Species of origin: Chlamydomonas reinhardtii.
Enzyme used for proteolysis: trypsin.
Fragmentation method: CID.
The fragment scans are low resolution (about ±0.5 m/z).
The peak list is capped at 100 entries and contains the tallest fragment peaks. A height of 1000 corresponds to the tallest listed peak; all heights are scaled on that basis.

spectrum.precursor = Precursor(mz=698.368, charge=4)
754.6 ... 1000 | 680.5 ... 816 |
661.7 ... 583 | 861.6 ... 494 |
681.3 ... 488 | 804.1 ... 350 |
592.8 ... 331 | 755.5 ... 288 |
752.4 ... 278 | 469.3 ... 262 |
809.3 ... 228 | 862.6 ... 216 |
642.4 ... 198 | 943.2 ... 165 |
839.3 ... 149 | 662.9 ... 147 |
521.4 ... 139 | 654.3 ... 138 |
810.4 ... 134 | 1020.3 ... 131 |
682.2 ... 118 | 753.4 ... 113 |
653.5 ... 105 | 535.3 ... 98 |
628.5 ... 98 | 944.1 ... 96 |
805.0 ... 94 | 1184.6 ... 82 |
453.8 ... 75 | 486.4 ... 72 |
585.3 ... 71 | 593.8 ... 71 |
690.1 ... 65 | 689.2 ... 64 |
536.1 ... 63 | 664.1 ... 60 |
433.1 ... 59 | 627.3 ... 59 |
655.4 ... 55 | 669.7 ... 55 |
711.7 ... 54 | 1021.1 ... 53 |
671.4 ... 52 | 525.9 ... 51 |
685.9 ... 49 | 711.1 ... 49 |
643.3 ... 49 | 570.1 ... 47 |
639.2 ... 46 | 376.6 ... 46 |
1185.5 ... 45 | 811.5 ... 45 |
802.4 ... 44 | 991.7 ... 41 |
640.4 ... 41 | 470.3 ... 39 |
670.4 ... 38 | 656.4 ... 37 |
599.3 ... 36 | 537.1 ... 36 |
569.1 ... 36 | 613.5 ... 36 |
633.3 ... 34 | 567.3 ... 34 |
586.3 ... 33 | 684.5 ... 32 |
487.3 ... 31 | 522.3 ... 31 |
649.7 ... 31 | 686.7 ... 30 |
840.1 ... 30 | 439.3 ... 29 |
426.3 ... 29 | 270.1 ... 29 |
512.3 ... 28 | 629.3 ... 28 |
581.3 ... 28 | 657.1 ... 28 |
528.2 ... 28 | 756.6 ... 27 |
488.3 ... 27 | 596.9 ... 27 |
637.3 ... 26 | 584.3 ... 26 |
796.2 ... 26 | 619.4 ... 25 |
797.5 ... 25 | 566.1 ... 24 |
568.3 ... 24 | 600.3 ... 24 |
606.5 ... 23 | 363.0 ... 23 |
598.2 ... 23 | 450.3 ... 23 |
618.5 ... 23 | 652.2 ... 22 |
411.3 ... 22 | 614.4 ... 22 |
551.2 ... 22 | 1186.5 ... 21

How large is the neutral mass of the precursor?
Applying (m/z − 1.00728) × 4 yields 2789.443 Da.

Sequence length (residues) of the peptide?
It contains 25 residues.

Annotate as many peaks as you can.
* 613.5 = y6
* 684.5 = y7 +A
* 797.5 = y8 +L
* 653.5 = y12²⁺
* 754.6 = y14²⁺ +SD
* 804.1 = y15²⁺ +V
* 861.6 = y16²⁺ +D
* 943.2 = y17²⁺ +Y
* 661.7 = y18³⁺ +P
* 1020.3 = y19²⁺ +G
* 680.5 = y19³⁺
* 839.3 = y23³⁺
* 639.2 = b5
* 752.4 = b6 +L
* 809.3 = b7 +G
* 535.3 = b9²⁺ +PY
* 1184.6 = b10 +D
* 592.8 = b10²⁺
* 642.4 = b11²⁺ +V
* 753.4 = b6 iso1
* 810.4 = b7 iso1
* 1185.5 = b10 iso1

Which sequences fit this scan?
{"DC[Carbamidomethyl]LHLLGPYDVSDFLTFLAGAPLKK": 0.99}

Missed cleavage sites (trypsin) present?
n = 1; after K24.

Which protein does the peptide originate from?
Uncharacterized protein (CHLRE_12g503450v5, A8IJK6), residues 209 to 233.